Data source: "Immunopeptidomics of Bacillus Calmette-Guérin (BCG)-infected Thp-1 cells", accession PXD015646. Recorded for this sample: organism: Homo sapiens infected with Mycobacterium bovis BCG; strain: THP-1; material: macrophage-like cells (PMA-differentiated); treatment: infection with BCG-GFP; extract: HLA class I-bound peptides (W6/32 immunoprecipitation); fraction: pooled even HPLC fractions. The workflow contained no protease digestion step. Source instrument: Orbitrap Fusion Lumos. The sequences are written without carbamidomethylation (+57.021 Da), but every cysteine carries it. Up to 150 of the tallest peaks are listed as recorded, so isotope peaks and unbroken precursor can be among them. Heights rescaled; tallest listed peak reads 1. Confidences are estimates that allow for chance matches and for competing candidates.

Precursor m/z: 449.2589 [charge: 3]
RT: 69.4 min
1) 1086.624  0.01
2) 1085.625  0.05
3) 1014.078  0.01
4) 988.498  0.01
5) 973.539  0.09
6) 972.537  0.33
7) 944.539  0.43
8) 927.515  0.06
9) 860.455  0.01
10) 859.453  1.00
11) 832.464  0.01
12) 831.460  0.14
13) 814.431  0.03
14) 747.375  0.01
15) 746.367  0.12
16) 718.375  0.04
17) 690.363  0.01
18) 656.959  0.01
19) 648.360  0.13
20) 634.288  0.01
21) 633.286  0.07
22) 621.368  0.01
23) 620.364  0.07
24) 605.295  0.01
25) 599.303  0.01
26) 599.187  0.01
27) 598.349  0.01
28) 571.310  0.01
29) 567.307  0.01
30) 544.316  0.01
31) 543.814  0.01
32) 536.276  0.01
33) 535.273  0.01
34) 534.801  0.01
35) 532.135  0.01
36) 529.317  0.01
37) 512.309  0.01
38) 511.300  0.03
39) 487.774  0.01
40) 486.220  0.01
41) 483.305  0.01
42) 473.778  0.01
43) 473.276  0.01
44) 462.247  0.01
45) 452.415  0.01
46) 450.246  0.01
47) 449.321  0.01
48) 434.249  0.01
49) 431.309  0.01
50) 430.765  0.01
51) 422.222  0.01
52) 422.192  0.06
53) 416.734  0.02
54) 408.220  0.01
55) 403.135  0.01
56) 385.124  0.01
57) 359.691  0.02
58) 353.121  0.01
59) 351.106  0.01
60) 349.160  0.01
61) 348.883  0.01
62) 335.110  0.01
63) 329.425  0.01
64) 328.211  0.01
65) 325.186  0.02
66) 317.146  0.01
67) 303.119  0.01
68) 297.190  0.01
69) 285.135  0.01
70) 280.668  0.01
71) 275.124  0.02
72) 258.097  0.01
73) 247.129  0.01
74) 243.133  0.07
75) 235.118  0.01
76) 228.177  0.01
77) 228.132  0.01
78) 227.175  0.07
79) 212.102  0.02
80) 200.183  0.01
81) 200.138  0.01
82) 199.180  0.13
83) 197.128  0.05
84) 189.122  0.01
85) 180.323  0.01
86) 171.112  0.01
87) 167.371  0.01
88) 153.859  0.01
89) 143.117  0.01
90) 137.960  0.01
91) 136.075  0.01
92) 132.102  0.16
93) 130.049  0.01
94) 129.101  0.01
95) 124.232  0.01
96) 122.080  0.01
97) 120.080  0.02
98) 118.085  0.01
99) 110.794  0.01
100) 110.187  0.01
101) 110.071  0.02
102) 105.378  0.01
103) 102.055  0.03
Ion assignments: {"132.102": "y1", "227.175": "b2", "511.300": "b4", "648.360": "b5", "859.453": "b7", "972.537": "b8", "1085.625": "b9", "243.133": "y2-H2O", "534.801": "b9-NH3 2+", "199.180": "a2", "483.305": "a4", "620.364": "a5", "831.460": "a7", "944.539": "a8", "200.138": "int NI-CO", "212.102": "int PN", "228.132": "int NI", "235.118": "int HP", "247.129": "int HH-CO", "275.124": "int HH", "285.135": "int FH", "325.186": "int PNI", "349.160": "int HPN", "422.192": "int FHH", "462.247": "int HPNI", "486.220": "int HHPN", "535.273": "int LFHH", "102.055": "imm(E)", "110.071": "imm(H)", "120.080": "imm(F)", "200.183": "a2 iso1", "228.177": "b2 iso1", "536.276": "int LFHH iso1", "621.368": "a5 iso1", "832.464": "a7 iso1", "860.455": "b7 iso1", "973.539": "b8 iso1", "1086.624": "b9 iso1"}
Proposed sequence: LLFHHPNILEL, probability 95%
Theoretical neutral mass: 1344.7554 Da; Mass error: -0.4 ppm; Matched intensity: 78%; Backbone bonds with an ion: 7 of 10; Protein: Interleukin-1 receptor-associated kinase 3 (IRAK3, Q9Y616); Precursor neutral mass: 1344.755 Da; Order not fixed by the main ion series: F3-H4, P6-N7